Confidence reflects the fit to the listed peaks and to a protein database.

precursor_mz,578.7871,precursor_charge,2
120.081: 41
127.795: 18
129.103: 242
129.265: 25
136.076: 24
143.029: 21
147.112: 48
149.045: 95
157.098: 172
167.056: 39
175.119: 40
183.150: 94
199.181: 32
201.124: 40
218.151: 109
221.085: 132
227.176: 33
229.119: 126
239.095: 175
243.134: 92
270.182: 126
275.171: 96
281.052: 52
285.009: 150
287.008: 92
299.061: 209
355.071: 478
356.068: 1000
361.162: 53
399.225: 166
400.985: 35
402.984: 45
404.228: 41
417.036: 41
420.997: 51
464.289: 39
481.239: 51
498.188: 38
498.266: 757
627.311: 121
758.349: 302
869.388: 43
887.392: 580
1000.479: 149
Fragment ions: y1 at 175.119, y4 at 498.266, y5 at 627.311, y6 at 758.349, y7 at 887.392, y8 at 1000.479, b1 at 157.098, b2 at 270.182, b3 at 399.225, y4-NH3 at 481.239, y7-H2O at 869.388, a1 at 129.103, internal IE at 243.134
Assignment: [+43.0058]-LIEMEPPER (prob. 0.85); or anything else (prob. 0.15)
Elemental formula: C49H81N13O17S; Monoisotopic mass: 1155.5594 Da; Matched intensity: 45%; Cleavages seen: 6 of 8; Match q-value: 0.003; Stretches of unproven order: P6-E8

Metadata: Species in the dataset: Spodoptera frugiperda and Trichoplusia ni. Conditions of this sample: strain: High Five; material: cells; extract: tryptic peptides, high pH reversed-phase prefractionated; method: MaxQuant Andromeda peak list, HCD FTMS. Digestion of the proteins employed trypsin. The peak lists were processed by MaxQuant, which moves fragments of known charge to their 1+ m/z.